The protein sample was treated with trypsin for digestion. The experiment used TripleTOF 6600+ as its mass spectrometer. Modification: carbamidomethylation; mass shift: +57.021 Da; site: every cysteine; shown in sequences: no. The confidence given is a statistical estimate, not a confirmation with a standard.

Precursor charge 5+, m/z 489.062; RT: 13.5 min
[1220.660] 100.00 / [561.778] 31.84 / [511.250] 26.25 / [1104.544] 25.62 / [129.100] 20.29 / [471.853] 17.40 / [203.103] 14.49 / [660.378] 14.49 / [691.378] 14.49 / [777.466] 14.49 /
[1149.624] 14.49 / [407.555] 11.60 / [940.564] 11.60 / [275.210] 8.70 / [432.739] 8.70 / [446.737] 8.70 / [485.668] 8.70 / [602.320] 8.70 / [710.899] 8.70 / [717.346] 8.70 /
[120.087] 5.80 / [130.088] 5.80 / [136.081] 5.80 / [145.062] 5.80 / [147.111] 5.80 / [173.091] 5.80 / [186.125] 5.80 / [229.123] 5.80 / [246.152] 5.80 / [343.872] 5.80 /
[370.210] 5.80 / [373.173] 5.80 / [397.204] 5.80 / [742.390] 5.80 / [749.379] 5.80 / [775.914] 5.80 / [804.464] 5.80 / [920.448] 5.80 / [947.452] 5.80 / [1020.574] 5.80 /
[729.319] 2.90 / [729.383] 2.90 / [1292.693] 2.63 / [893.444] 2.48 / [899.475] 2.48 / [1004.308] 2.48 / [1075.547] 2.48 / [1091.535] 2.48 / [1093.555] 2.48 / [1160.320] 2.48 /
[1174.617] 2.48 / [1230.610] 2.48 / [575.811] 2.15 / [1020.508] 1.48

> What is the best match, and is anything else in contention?
TTGKPHGNVETVAEDKFNQIKK - 0.99

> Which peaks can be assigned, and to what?
147.11 [y1], 275.21 [y2], 777.47 [y6], 1020.57 [y8], 1149.62 [y9], 1220.66 [y10], 407.56 [y10+++], 660.38 [y11++], 710.90 [y12++], 203.10 [b2], 397.20 [b8++], 446.74 [b9++], 511.25 [b10++], 561.78 [b11++], 130.09 [y1-NH3], 370.21 [b4-H2O], 1104.54 [b11-H2O], 602.32 [b12-H2O++], 1075.55 [b20-NH3++], 186.13 [int. GK], 373.17 [int. EDK]

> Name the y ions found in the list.
y1, y2, y6, y8, y9, y10, y11 and y12.

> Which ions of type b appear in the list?
b2, b8, b9, b10 and b11.

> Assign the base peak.
Identity of m/z 1220.660: y10 - the last 10 residues (AEDKFNQIKK), charge 1+.

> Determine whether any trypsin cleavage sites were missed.
2, on the C-terminal side of K16 and K21.